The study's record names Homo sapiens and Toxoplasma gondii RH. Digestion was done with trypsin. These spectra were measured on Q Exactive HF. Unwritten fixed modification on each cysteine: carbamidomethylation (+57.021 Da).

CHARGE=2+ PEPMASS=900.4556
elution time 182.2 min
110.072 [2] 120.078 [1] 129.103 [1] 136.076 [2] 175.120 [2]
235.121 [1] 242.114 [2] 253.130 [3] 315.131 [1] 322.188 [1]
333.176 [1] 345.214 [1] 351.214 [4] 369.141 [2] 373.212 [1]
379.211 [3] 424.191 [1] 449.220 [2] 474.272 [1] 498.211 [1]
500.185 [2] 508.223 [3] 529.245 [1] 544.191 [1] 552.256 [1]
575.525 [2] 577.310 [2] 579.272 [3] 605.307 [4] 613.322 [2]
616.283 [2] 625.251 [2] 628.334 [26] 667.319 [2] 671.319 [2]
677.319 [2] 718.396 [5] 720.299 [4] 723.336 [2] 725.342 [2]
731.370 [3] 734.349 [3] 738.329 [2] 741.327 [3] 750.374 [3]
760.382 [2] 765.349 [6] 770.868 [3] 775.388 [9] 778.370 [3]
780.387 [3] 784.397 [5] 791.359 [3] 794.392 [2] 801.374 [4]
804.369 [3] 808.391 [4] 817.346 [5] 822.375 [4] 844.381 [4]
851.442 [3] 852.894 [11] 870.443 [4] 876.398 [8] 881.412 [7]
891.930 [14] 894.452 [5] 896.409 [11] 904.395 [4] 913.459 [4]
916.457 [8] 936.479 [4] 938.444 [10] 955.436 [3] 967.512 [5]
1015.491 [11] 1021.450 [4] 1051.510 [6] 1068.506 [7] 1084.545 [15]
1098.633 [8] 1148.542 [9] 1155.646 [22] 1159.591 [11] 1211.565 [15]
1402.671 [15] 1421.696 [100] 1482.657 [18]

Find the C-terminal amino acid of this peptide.
R = arginine.

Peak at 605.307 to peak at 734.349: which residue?
The step is 129.042; glutamate (E) has residue mass 129.043 and matches it.

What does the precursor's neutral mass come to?
1798.897 Da, where the mass equals 2 times (m/z − 1.00728).

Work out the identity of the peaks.
175.120 is y1 +R, 605.307 is y5, 734.349 is y6 +E, 938.444 is y8 +FG, 1211.565 is y10 +CL, 1421.696 is y12 +PI, 808.391 is y14 2+ +GH, 379.211 is b4, 731.370 is b7-H2O, 351.214 is a4, 110.072 is H immonium

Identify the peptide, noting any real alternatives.
1) ALGHPICLFGEGPFER 0.99

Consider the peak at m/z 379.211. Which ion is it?
That peak, m/z 379.211, is b4: the first 4 residues (ALGH), charge 1+.

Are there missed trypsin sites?
No missed cleavages.